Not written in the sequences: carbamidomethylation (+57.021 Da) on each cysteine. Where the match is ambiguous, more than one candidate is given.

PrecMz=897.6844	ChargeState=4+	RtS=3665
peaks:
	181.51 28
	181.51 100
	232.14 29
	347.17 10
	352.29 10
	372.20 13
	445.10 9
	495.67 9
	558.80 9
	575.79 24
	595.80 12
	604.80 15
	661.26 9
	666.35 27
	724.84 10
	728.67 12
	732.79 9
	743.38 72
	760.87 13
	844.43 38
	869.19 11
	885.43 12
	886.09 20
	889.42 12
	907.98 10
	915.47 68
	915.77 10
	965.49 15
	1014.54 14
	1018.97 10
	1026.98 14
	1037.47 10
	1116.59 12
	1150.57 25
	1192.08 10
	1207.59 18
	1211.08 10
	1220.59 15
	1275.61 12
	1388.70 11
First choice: HTGPGILSMANAGPNTNGSQFFICTVATPWLDGR
Confidence in the match: very likely
Elemental formula: C157H239N45O48S2; Monoisotopic mass: 3586.7086 Da; Intensity explained: 48%; Protein's organism: Chlamydomonas reinhardtii; Precursor neutral mass: 3586.708 Da
Peak identities:
232.14,y2
347.17,y3
372.20,y6²⁺
575.79,b12²⁺
743.38,y6
844.43,y7
889.42,b19²⁺
915.47,y8
965.49,b10
1014.54,y9
1026.98,b21²⁺
1150.57,b12
1207.59,b13
1275.61,y11
1388.70,y12

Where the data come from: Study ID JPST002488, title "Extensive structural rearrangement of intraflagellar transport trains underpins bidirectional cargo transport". The origin of the sample is Chlamydomonas reinhardtii. The study determines the structure of retrograde intraflagellar transport trains in Chlamydomonas cilia using cryo-electron tomography and in situ cross-linking mass spectrometry. Cilia from a temperature-sensitive dynein-2 mutant, shifted to the restrictive temperature to enrich retrograde trains, were cross-linked with DSSO during deciliation. Size-exclusion fractions of the digest were analysed by LC-MS in two independent preparations. Sample conditions: strain: CC-4422 (dhc1b-3, mt+); genotype: dhc1b-3 temperature-sensitive dynein-2 heavy chain mutant; material: cilia; treatment: 34 °C for 10 hours, in situ DSSO cross-linking; medium: Tris-acetate-phosphate (TAP); extract: DSSO cross-linked peptides, size exclusion chromatography fraction; fraction: SEC A4. For digestion, trypsin was used. These spectra were measured on Orbitrap Eclipse.